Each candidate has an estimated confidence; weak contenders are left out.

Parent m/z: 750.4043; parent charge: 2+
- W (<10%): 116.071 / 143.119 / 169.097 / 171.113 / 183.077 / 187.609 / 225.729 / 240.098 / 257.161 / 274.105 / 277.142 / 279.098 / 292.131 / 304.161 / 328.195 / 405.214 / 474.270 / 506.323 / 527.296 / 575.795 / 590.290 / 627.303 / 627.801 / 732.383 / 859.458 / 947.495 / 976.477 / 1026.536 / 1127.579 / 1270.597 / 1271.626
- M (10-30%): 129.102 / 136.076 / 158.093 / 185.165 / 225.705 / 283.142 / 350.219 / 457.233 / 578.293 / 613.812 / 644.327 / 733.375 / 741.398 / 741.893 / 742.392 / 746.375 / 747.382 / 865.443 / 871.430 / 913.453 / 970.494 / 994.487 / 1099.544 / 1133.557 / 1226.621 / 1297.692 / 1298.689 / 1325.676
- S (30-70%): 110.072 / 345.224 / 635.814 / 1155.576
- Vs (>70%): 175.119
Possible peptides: {"LVHREDYIEAVR": 0.80, "LVHREDYLEAVR": 0.15}
Mass alone cannot separate the I and L versions.
Observed mass: 1498.794 Da
Interpreted peaks under the best match: 110.072 imm H, 136.076 imm Y, 143.119 internal-AV-CO, 158.093 y1-NH3+, 171.113 internal-AV, 175.119 y1+, 185.165 a2+, 257.161 y2-NH3+, 279.098 internal-DY, 328.195 y3-NH3+, 345.224 y3+, 350.219 b3+, 457.233 b7++, 474.270 y4+, 506.323 b4+, 575.795 y9++, 578.293 b9++, 613.812 b10++, 635.814 y10-NH3++, 644.327 y10++, 732.383 b6-H2O+, 741.398 parent-H2O++, 741.893 parent-NH3++, 742.392 parent-NH3++ iso1, 865.443 y7+, 913.453 b7+, 976.477 y8-H2O+, 994.487 y8+, 1026.536 b8+, 1127.579 a9+, 1133.557 y9-NH3+, 1155.576 b9+, 1226.621 b10+, 1297.692 a11+, 1298.689 a11+ iso1, 1325.676 b11+

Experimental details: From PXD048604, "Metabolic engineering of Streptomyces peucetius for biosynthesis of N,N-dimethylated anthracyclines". Species sampled: Streptomyces peucetius subsp. caesius. Digestion enzyme: trypsin. The spectra come from Q Exactive HF, and fragmentation was by HCD.